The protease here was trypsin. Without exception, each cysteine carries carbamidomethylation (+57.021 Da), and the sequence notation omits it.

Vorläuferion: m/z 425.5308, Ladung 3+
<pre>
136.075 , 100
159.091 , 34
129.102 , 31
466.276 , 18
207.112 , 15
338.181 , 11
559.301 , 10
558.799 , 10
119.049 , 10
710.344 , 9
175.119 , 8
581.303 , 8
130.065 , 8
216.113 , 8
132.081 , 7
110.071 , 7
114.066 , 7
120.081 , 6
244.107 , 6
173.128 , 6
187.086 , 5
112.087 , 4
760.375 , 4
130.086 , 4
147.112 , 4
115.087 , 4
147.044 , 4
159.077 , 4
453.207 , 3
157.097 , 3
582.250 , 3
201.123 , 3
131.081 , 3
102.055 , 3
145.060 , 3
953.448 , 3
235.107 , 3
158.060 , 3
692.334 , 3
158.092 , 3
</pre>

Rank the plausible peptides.
YASGWEDYRK, 0.99

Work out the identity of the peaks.
147.112 -> y1, 466.276 -> y3, 581.303 -> y4, 710.344 -> y5, 953.448 -> y7, 235.107 -> b2, 129.102 -> y1-H2O, 130.086 -> y1-NH3, 692.334 -> y5-H2O, 207.112 -> a2, 131.081 -> int(AS-CO), 145.060 -> int(SG), 159.077 -> int(AS), 216.113 -> int(GW-CO), 244.107 -> int(GW), 102.055 -> immonium E, 112.087 -> immonium R-NH3, 136.075 -> immonium Y, 159.091 -> immonium W

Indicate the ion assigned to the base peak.
That peak, m/z 136.075, is immonium Y: the immonium ion of tyrosine.

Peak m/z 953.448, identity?
It is y7 at m/z 953.448: the last 7 residues (GWEDYRK), charge 1+.